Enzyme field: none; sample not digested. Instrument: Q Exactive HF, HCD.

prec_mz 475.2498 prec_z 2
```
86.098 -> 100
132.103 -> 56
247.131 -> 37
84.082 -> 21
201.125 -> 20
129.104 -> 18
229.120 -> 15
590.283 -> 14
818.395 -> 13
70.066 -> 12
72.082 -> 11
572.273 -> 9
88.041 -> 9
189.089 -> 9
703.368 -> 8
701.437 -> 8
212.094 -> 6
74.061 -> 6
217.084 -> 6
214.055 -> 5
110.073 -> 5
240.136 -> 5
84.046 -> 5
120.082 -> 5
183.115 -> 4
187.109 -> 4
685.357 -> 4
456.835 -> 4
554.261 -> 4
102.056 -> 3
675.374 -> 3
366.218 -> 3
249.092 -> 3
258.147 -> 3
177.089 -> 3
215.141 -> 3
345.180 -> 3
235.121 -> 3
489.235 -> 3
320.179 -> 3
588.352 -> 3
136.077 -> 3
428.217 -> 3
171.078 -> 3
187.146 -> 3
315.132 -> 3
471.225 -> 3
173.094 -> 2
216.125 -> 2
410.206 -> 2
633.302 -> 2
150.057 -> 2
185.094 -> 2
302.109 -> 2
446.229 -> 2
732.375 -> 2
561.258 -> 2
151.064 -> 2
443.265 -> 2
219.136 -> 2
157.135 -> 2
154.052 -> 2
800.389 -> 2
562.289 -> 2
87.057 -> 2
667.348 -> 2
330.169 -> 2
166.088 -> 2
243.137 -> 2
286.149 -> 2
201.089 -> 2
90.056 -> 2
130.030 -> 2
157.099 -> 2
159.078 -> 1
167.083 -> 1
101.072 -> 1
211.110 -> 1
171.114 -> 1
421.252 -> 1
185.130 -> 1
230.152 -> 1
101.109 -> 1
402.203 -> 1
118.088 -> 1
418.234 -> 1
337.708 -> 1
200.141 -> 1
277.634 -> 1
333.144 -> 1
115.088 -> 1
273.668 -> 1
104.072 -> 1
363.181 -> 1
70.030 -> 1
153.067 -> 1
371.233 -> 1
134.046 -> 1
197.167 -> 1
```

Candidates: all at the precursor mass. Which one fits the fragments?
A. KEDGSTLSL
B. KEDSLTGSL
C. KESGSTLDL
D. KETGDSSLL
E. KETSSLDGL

The answer is KESGSTLDL, option C. Counting the matched b and y ions gives 4 for A, 4 for B, 9 for C, 3 for D and 4 for E.

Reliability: very strong, 98%
Interpreted peaks:
y1 132.103
y2 247.131
b2 258.147
b3 345.180
b4 402.203
b5 489.235
b6 590.283
b7 703.368
b8 818.395
y2-H2O 229.120
b2-H2O 240.136
b5-H2O 471.225
b6-H2O 572.273
b7-H2O 685.357
b8-H2O 800.389
a1 101.109
a2 230.152
a6 562.289
a7 675.374
int ST-H2O 171.078
int TL-CO 187.146
int ST 189.089
int TL 215.141
int ES 217.084
int TLD 330.169
int SGST 333.144
imm T 74.061
imm E-H2O 84.046
imm K-NH3 84.082
imm L/I 86.098
imm D 88.041
imm E 102.056